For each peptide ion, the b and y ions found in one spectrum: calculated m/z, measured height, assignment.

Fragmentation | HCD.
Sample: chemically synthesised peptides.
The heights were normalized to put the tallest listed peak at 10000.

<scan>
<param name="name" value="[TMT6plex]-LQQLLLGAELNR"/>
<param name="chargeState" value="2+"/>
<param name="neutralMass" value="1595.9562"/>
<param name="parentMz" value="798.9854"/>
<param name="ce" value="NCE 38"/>
<mz_array>175.119 289.162 343.254 402.246 471.313 531.289 599.371 602.326 659.347 712.456 772.431 825.540 885.515 938.624 995.645 998.599 1066.682 1126.658 1195.725 1254.716 1308.809</mz_array>
<intensity_array>6899 1300 10000 5801 6699 900 7900 900 4399 7700 4199 7700 3999 3501 2000 2800 1400 2500 1801 3899 400</intensity_array>
<annotation>"y1" "y2" "b1" "y3" "b2" "y4" "b3" "y5" "y6" "b4" "y7" "b5" "y8" "b6" "b7" "y9" "b8" "y10" "b9" "y11" "b10"</annotation>
</scan>

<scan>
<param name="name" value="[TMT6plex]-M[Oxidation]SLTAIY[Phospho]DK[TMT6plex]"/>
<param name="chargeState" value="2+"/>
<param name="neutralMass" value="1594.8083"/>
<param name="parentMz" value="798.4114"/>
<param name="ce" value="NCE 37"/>
<mz_array>376.276 377.206 464.238 491.303 577.322 678.369 734.332 749.406 847.416 918.453 1019.501 1132.585 1219.617</mz_array>
<intensity_array>10000 1200 700 1100 500 400 1400 700 700 1100 700 400 500</intensity_array>
<annotation>"y1" "b1" "b2" "y2" "b3" "b4" "y3" "b5" "y4" "y5" "y6" "y7" "y8"</annotation>
</scan>

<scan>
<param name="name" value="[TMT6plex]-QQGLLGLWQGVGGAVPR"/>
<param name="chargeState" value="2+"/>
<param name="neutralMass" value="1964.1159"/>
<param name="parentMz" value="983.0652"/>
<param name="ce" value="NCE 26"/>
<mz_array>175.119 272.172 358.229 371.240 442.277 486.287 499.299 543.309 556.320 655.389 656.393 712.410 769.477 804.454 826.498 840.469 939.582 1026.548 1125.662 1196.653 1253.720 1309.738 1310.742 1422.822 1479.843 1594.890 1607.902 1693.959</mz_array>
<intensity_array>1000 6899 7998 1300 500 5000 1000 1600 3701 1300 7598 4600 10000 1000 2600 3000 6899 7202 2600 9600 2300 4600 2700 800 3701 1000 4099 2700</intensity_array>
<annotation>"y1" "y2" "b1" "y3" "y4" "b2" "y5" "b3" "y6" "y7" "b4" "y8" "b5" "y16^2" "b6" "y9" "b7" "y10" "b8" "y12" "b9" "y13" "b10" "y14" "y15" "b14" "y16" "b15"</annotation>
</scan>

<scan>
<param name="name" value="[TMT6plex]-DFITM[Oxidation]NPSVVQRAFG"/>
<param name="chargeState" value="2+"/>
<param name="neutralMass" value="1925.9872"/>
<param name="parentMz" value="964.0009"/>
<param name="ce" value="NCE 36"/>
<mz_array>223.108 345.197 450.246 492.266 605.350 677.373 706.397 776.441 853.433 863.473 960.526 967.476 1074.569 1151.560 1250.629 1322.652 1633.857 1704.894</mz_array>
<intensity_array>270 10000 1081 9731 6484 1621 3784 1081 811 811 5947 1351 2703 270 270 540 540 540</intensity_array>
<annotation>"y2" "b1" "y4" "b2" "b3" "y6" "b4" "y7" "b5" "y8" "y9" "b6" "y10" "b8" "b9" "y12" "b12" "b13"</annotation>
</scan>

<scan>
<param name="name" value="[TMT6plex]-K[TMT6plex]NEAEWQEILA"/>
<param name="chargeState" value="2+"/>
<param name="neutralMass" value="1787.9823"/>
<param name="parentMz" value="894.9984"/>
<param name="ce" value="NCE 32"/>
<mz_array>203.139 515.800 587.428 608.840 672.869 701.471 737.391 793.933 830.514 850.475 901.551 1030.593 1216.673 1344.731 1473.774</mz_array>
<intensity_array>600 2800 300 1801 4600 100 10000 1899 200 300 200 600 300 100 100</intensity_array>
<annotation>"y2" "b5^2" "b1" "b6^2" "b7^2" "b2" "b8^2" "b9^2" "b3" "b10^2" "b4" "b5" "b6" "b7" "b8"</annotation>
</scan>

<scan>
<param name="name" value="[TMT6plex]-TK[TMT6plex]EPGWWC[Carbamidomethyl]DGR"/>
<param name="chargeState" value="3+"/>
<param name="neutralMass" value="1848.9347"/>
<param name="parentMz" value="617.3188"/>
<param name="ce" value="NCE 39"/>
<mz_array>175.119 232.140 331.218 344.742 347.167 409.263 457.789 486.300 507.198 579.340 672.379 688.476 693.277 752.395 760.369 809.908 817.518 838.419 879.357 936.378 971.593 1033.431 1157.672 1162.474</mz_array>
<intensity_array>1100 10000 600 500 400 2600 400 2000 600 1600 400 200 700 200 300 900 400 300 300 400 300 1700 100 200</intensity_array>
<annotation>"y1" "y2" "b1" "b2^2" "y3" "b3^2" "b4^2" "b5^2" "y4" "b6^2" "b7^2" "b2" "y5" "b8^2" "y10^2" "b9^2" "b3" "b10^2" "y6" "y7" "b5" "y8" "b6" "y9"</annotation>
</scan>

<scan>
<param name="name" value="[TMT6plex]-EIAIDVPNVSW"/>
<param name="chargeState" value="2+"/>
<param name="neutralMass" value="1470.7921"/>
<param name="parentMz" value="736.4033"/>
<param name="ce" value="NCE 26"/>
<mz_array>205.097 292.129 391.198 472.297 543.334 602.293 656.418 771.445 870.513 1081.609 1180.677 1267.710</mz_array>
<intensity_array>1100 1801 100 100 400 2200 700 3601 10000 1600 1500 200</intensity_array>
<annotation>"y1" "y2" "y3" "b2" "b3" "y5" "b4" "b5" "b6" "b8" "b9" "b10"</annotation>
</scan>